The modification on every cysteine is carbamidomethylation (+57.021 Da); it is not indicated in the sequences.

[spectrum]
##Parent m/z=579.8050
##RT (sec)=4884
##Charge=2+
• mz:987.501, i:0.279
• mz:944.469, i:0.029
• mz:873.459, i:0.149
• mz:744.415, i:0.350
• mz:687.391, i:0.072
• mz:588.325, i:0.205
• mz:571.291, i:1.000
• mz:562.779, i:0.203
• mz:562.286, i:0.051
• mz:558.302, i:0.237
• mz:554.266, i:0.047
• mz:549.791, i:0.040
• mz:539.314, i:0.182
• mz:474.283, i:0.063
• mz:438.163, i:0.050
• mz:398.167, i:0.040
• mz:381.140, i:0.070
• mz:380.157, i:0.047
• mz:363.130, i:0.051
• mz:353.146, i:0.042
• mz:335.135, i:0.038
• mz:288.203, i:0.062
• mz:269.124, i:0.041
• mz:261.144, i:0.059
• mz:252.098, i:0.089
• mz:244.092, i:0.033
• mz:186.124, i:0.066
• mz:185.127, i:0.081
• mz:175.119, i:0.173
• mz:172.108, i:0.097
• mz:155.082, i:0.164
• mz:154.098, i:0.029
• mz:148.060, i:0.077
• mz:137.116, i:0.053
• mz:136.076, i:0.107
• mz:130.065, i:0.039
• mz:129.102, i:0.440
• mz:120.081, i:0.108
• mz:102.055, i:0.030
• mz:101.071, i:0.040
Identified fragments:
- y1 +R, 175.119
- y2 +L, 288.203
- y3 +W, 474.283
- y4 +N, 588.325
- y5 +V, 687.391
- y6 +G, 744.415
- y7 +E, 873.459
- y8 +N, 987.501
- b1 +(carb)-K, 172.108
- b2-17, 269.124
- b3-17, 398.167
- int NE, 244.092
- E immonium, 102.055
Candidate: (carb)-KNEGVNWLR (prob. 0.99)
Elemental formula: C50H79N17O15; Intensity explained: 32%; Backbone bonds with an ion: 8 of 8; From protein: Charged multivesicular body protein 1a (CHMP1A, Q9HD42); Precursor neutral mass: 1157.595 Da

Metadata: Biological source: Homo sapiens. Recorded for this sample: material: cells; strain: 143B.TK- and its rho0 derivative (mixed); method: SILAC labelling, Q Exactive; silac mix: rho0 cells versus parental 143B.TK- cells. Proteolysis was carried out with trypsin. The method of fragmentation was HCD.